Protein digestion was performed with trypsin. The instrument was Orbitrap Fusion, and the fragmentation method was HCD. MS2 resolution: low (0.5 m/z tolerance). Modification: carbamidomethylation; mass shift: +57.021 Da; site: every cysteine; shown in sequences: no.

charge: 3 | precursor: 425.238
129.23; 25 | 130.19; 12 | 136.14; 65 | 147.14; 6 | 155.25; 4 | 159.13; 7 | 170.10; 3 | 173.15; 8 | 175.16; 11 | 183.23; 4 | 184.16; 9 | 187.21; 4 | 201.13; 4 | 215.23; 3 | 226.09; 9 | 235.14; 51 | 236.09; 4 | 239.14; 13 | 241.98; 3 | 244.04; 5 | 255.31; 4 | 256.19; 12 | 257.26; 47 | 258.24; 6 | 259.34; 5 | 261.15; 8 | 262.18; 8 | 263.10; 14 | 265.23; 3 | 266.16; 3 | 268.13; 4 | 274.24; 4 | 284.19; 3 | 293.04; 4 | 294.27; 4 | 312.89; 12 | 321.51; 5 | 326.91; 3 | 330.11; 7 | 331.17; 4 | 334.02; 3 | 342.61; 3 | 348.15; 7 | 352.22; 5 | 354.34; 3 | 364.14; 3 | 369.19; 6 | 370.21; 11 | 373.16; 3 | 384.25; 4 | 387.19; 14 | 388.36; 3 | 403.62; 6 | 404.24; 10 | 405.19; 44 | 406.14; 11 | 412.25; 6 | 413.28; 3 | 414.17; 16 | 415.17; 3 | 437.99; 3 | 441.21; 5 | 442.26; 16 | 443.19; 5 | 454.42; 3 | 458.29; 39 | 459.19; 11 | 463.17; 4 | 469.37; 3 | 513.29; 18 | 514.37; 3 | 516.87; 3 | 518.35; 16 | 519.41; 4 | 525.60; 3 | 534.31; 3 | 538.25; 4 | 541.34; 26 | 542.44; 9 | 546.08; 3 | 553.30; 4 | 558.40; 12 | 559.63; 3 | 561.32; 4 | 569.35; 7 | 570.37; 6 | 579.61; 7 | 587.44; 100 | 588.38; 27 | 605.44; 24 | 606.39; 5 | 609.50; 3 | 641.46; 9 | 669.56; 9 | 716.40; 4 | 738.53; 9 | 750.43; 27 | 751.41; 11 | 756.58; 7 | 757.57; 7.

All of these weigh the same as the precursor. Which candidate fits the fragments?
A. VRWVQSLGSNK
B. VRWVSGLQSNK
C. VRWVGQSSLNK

(A)

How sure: 99%
Marked peaks:
ion	m/z
y1 +K	147.14
y2 +N	261.15
y3 +S	348.15
y4 +G	405.19
y5 +L	518.35
y6 +S	605.44
b2 +VR	256.19
b3 +W	442.26
b4 +V	541.34
y4-H2O	387.19
b2-NH3	239.14
immonium W	159.13
y4-H2O iso1	388.36
y4 iso1	406.14
b3 iso1	443.19
y5 iso1	519.41
b4 iso1	542.44
y6 iso1	606.39